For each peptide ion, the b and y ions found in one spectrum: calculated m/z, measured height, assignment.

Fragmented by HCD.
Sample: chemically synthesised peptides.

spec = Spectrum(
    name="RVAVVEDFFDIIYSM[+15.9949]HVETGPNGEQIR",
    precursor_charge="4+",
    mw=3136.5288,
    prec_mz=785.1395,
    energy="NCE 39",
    peaks=[(175.1190, 43, "y1"), (288.2030, 6, "y2"), (407.2143, 4, "y7 2+"), (416.2616, 9, "y3"), (426.2823, 19, "b4"), (525.3508, 20, "b5"), (602.3256, 10, "y5"), (654.3933, 20, "b6"), (668.8339, 11, "y12 2+"), (716.3686, 12, "y6"), (769.4203, 100, "b7"), (813.4213, 23, "y7"), (867.3992, 12, "y15 2+"), (870.4428, 27, "y8"), (916.4887, 38, "b8"), (961.4604, 12, "y25 3+"), (971.4905, 26, "y9"), (980.4833, 10, "y17 2+"), (1100.5331, 40, "y10"), (1178.5841, 55, "b10"), (1199.6014, 19, "y11"), (1336.6604, 11, "y12")]
)

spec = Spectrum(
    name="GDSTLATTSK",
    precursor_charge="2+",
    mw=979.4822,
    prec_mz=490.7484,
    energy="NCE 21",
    peaks=[(173.0557, 31, "b2"), (361.2082, 65, "y7 2+"), (404.7242, 42, "y8 2+"), (436.2402, 34, "y4"), (507.2773, 100, "y5"), (620.3614, 95, "y6"), (721.4091, 60, "y7"), (808.4411, 54, "y8")]
)

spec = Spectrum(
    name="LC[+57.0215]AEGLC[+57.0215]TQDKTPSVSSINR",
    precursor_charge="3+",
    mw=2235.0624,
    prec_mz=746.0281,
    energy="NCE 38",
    peaks=[(175.1190, 12, "y1"), (274.1220, 32, "b2"), (289.1619, 6, "y2"), (345.1591, 7, "b3"), (402.2459, 3, "y3"), (430.2352, 4, "y8 2+"), (474.2017, 1, "b4"), (480.7591, 1, "y9 2+"), (489.2780, 8, "y4"), (531.2231, 4, "b5"), (544.8066, 1, "y10 2+"), (576.3100, 23, "y5"), (644.3073, 1, "b6"), (666.3493, 1, "y12 2+"), (675.3784, 9, "y6"), (689.3105, 1, "b12 2+"), (716.8732, 2, "y13 2+"), (762.4105, 14, "y7"), (796.8885, 6, "y14 2+"), (853.4305, 2, "y15 2+"), (859.4632, 100, "y8"), (881.9412, 7, "y16 2+"), (946.4625, 3, "y17 2+"), (960.5109, 27, "y9"), (981.9811, 5, "y18 2+"), (1061.9965, 1, "y19 2+"), (1088.6058, 17, "y10"), (1203.6328, 14, "y11"), (1331.6914, 6, "y12"), (1432.7390, 7, "y13"), (1592.7697, 4, "y14")]
)

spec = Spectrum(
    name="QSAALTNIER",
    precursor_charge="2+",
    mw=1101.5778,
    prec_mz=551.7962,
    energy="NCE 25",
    peaks=[(175.1190, 9, "y1"), (216.0979, 22, "b2"), (287.1350, 12, "b3"), (304.1616, 10, "y2"), (316.6718, 1, "y5 2+"), (358.1721, 8, "b4"), (373.2138, 7, "y6 2+"), (408.7323, 3, "y7 2+"), (417.2456, 8, "y3"), (444.2509, 3, "y8 2+"), (471.2562, 3, "b5"), (487.7669, 1, "y9 2+"), (531.2885, 32, "y4"), (572.3038, 1, "b6"), (632.3362, 100, "y5"), (686.3468, 1, "b7"), (745.4203, 44, "y6"), (799.4308, 1, "b8"), (816.4574, 24, "y7"), (887.4945, 28, "y8"), (928.4734, 1, "b9"), (974.5266, 8, "y9")]
)

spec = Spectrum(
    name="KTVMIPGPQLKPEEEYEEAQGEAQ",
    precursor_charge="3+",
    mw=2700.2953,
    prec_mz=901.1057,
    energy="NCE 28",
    peaks=[(147.0764, 100, "y1"), (218.1135, 47, "y2"), (404.1776, 6, "y4"), (460.2588, 7, "b4"), (532.2361, 5, "y5"), (573.3429, 42, "b5"), (727.4171, 10, "b7"), (839.4476, 16, "b15 2+"), (920.9793, 14, "b16 2+"), (985.5006, 22, "b17 2+"), (1050.0219, 18, "b18 2+"), (1065.6125, 7, "b10"), (1085.5404, 20, "b19 2+"), (1149.5697, 13, "b20 2+"), (1178.0804, 7, "b21 2+"), (1242.6018, 7, "b22 2+")]
)

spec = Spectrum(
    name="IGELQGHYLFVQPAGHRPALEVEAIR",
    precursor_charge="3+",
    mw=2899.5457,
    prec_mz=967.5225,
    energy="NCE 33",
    peaks=[(171.1128, 18, "b2"), (175.1190, 33, "y1"), (300.1554, 57, "b3"), (359.2401, 15, "y3"), (413.2395, 8, "b4"), (541.2980, 5, "b5"), (587.3511, 13, "y5"), (735.3784, 19, "b7"), (758.4232, 40, "y14 2+"), (822.4525, 17, "y15 2+"), (871.9866, 29, "y16 2+"), (898.4418, 22, "b8"), (945.5209, 75, "y17 2+"), (997.5677, 27, "y9"), (1002.0629, 86, "y18 2+"), (1011.5258, 9, "b9"), (1036.5449, 6, "b19 2+"), (1083.5946, 100, "y19 2+"), (1152.1240, 29, "y20 2+"), (1158.5942, 11, "b10"), (1180.6348, 78, "y21 2+"), (1244.6641, 27, "y22 2+"), (1385.7212, 8, "b12")]
)